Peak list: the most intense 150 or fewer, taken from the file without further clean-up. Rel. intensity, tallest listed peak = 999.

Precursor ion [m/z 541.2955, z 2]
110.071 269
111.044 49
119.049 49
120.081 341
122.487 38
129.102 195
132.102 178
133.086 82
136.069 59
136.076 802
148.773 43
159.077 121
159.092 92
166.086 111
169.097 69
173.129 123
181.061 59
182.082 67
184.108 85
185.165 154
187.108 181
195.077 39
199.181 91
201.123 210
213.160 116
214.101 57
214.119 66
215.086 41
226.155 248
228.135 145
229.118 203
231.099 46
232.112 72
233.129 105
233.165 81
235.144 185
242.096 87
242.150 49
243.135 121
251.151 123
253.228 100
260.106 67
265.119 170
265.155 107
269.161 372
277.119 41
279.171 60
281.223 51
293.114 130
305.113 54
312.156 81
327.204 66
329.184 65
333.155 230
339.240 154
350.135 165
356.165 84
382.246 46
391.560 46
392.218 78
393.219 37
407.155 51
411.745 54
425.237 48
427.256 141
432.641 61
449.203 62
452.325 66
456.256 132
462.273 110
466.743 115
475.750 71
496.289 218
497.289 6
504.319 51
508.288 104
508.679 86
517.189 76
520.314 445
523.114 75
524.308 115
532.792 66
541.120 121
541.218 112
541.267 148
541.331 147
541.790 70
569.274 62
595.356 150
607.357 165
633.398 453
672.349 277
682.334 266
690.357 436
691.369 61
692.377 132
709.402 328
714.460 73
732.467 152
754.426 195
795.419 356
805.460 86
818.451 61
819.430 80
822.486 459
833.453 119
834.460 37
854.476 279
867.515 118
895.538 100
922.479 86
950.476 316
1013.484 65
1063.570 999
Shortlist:
  QMLNVNIHL, 0.99
Formula: C47H80N14O13S; Error: +1.3 ppm; Matched intensity: 25%; Backbone bonds with an ion: 7 of 8; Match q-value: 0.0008; Taxon: Homo sapiens; Measured neutral mass: 1080.576 Da; Residues the ladder does not order: Q1-M2
Marked peaks:
132.102  y1
269.161  y2
382.246  y3
496.289  y4
595.356  y5
709.402  y6
822.486  y7
411.745  y7(2+)
260.106  b2
950.476  b8
475.750  b8(2+)
251.151  y2-18
692.377  y6-17
805.460  y7-17
242.096  b2-18
356.165  b3-17
569.274  b5-17
682.334  b6-18
795.419  b7-18
466.743  b8-18(2+)
232.112  a2
327.204  LNV internal
110.071  imm. H
497.289  y4 M+1

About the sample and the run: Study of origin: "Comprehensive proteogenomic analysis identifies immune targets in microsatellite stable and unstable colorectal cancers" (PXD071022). Origin (species): Homo sapiens. The sample: material: primary tumor tissue (colon); clinical group: colorectal adenocarcinoma; extract: HLA class I peptides (W6/32 immunoprecipitation). Note that the peptides were measured with no protease digestion. Spectrometer: Orbitrap Ascend.